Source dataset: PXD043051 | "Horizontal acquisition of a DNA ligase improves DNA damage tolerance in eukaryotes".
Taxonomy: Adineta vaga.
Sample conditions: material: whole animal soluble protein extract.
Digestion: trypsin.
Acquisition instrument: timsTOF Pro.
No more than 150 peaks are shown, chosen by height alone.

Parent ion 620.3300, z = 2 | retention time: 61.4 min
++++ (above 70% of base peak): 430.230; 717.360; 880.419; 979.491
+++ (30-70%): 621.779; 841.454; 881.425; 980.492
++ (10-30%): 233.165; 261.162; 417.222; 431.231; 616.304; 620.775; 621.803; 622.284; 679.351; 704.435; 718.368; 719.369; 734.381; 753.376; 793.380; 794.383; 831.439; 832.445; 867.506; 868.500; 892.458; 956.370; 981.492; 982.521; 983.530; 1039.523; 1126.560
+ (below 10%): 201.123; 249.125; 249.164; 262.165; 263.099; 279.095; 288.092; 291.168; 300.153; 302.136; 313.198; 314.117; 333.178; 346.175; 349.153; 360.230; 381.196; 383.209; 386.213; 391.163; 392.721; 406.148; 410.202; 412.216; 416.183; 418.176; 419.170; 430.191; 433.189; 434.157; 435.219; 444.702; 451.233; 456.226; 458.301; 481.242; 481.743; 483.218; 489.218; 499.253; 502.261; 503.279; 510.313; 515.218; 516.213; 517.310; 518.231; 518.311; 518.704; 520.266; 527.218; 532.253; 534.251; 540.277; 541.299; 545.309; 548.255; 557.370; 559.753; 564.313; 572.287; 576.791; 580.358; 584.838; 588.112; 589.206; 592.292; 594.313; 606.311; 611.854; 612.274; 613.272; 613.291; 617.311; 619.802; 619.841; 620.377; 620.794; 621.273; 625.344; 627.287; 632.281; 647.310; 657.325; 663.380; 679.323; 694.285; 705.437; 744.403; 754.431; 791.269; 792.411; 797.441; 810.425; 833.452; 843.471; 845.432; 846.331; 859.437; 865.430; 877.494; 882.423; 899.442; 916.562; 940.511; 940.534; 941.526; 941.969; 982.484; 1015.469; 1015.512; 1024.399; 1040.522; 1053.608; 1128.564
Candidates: {"IFVYTWPADK": "firm"}
Theoretical neutral mass: 1238.6336 Da
Error: +9.6 ppm
Matched intensity: 39%
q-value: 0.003
Order not fixed by the main ion series: A8-K10
Labelled peaks: a2 at 233.165 | b2 at 261.162 | b2 13C at 262.165 | y3 at 333.178 | b3 at 360.230 | y4-H2O at 412.216 | y4 at 430.230 | y4 13C at 431.231 | internal TWPA at 456.226 | y8-H2O++ at 481.242 | y8-H2O++ 13C at 481.743 | internal YTWP at 548.255 | y5 at 616.304 | y5 13C at 617.311 | y6 at 717.360 | y6 13C at 718.368 | y6 13C2 at 719.369 | b6-H2O at 792.411 | b6 at 810.425 | y7 at 880.419 | y7 13C at 881.425 | y7 13C2 at 882.423 | y8 at 979.491 | y8 13C at 980.492 | y8 13C2 at 981.492 | y9 at 1126.560